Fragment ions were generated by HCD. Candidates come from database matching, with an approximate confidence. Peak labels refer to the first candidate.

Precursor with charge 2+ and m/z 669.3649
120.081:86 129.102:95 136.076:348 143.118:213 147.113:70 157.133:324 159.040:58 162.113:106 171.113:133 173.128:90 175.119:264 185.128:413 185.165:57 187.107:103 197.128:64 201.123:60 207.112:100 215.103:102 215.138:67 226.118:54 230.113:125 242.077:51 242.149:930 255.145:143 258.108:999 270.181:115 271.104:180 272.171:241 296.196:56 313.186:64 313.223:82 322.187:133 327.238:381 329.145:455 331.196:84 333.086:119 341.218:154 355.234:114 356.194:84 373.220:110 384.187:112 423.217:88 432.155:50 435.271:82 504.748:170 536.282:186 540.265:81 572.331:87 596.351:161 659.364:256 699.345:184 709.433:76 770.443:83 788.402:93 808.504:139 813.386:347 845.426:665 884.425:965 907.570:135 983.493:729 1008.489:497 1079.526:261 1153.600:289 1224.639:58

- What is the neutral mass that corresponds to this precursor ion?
  The value is 1336.715 Da, the product of (m/z − 1.00728) and 2.

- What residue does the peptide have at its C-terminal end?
  It is arginine (R).

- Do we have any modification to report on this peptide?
  No modification to report.

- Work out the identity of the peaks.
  [(175.12, "y1+ +R"), (272.17, "y2+ +P"), (373.22, "y3+ +T"), (536.28, "y4+ +Y"), (699.35, "y5+ +Y"), (813.39, "y6+ +N"), (884.43, "y7+ +A"), (983.49, "y8+ +V"), (1153.60, "y10+ +GL"), (1224.64, "y11+ +A"), (185.13, "b2+ +LA"), (242.15, "b3+ +G"), (355.23, "b4+ +L"), (255.15, "y2-NH3+"), (356.19, "y3-NH3+"), (157.13, "a2+"), (327.24, "a4+"), (143.12, "GL-CO internal"), (171.11, "GL internal"), (270.18, "GLV internal"), (341.22, "AGLV internal"), (136.08, "imm. Y")]

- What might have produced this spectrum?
  LAGLVANYYTPR, secure, 99%